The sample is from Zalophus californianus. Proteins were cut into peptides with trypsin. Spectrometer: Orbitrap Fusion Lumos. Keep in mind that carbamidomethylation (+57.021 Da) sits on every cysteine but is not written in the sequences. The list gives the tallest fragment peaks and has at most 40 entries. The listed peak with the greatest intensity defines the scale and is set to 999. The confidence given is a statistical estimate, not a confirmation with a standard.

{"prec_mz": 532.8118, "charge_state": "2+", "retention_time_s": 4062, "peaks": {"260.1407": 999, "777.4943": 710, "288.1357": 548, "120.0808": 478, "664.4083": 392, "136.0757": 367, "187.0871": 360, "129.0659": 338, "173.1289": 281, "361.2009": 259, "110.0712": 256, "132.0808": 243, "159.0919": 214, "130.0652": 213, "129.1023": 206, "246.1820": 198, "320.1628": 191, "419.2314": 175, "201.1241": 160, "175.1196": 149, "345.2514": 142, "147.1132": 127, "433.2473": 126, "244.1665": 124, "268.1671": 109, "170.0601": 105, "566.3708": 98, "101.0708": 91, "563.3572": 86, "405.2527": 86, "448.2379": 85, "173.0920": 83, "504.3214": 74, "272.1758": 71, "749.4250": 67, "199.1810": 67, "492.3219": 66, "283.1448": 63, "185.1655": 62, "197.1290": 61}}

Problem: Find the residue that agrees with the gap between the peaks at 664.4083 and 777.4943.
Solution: Delta = 113.0860; match: leucine or isoleucine (L/I) (residue mass 113.0841).

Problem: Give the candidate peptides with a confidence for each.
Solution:
- TWLTAFVVK (prob. 99%)

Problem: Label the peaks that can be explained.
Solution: 120.0808 [imm F], 129.1023 [y1-H2O], 147.1132 [y1], 159.0919 [imm W], 173.0920 [internal TA], 246.1820 [y2], 260.1407 [a2], 288.1357 [b2], 320.1628 [internal TAF], 345.2514 [y3], 419.2314 [internal TAFV], 433.2473 [internal LTAF], 492.3219 [y4], 563.3572 [y5], 664.4083 [y6], 777.4943 [y7]

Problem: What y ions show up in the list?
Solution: y1, y2, y3, y4, y5, y6 and y7.

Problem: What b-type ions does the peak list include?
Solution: b2.